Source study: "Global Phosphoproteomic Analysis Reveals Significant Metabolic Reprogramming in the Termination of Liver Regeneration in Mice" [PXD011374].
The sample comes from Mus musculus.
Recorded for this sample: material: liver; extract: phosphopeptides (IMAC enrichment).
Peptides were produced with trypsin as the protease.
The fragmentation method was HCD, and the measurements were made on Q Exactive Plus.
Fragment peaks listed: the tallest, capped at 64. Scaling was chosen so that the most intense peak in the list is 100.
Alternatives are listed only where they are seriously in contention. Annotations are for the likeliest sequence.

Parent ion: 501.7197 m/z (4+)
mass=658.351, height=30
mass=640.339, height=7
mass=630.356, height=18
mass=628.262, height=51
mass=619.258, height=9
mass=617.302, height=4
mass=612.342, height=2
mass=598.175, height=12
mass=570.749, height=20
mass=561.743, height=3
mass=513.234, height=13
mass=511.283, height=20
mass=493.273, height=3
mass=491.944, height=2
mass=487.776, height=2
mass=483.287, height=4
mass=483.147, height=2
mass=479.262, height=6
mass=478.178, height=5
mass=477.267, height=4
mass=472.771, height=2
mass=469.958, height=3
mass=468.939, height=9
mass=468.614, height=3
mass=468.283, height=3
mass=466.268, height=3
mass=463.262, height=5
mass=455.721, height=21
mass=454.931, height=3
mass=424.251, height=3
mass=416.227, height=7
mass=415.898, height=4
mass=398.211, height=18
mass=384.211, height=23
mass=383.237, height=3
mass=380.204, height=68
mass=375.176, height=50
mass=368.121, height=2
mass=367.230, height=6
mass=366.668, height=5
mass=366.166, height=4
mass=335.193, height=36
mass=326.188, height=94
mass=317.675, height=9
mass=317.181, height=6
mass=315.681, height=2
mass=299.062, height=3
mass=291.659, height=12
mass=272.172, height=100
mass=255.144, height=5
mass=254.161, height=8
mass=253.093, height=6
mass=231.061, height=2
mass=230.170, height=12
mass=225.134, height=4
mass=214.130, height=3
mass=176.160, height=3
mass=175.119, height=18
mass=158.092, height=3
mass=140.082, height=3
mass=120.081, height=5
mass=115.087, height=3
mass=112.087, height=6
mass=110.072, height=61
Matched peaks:
110.072  imm(H)
112.087  imm(R-NH3)
120.081  imm(F)
158.092  y1-NH3
175.119  y1
214.130  int RG
230.170  tag ion
231.061  int DD
253.093  int HD
254.161  y2-H2O
255.144  y2-NH3
272.172  y2
326.188  y6-H3PO4^2
367.230  b1
368.121  int HDD
375.176  y6^2
398.211  b5^2
424.251  b2
455.721  b6^2
478.178  y4-H2O
483.147  int HDDD
483.287  a3
493.273  b3-H2O
511.283  b3
513.234  b7^2
561.743  b8-H2O^2
570.749  b8^2
619.258  b9-H2O^2
628.262  b9^2
630.356  a4
640.339  b4-H2O
658.351  b4
Interpretation: [TMT6plex]-HGSFHDDDDPRGS[Phospho]PR (0.99)
Modified residues: a TMT 6/10/11-plex tag on the N-terminus and phosphorylation on S13; Chemical formula: C77[13C]4H120N26[15N]O31P; Monoisotopic mass: 2002.8486 Da; Error: +0.6 ppm; Cleavages seen: 11 of 14; Protein match: Msx2-interacting protein (Spen, Q62504); Measured neutral mass: 2002.850 Da; Stretches of unproven order: P10-S13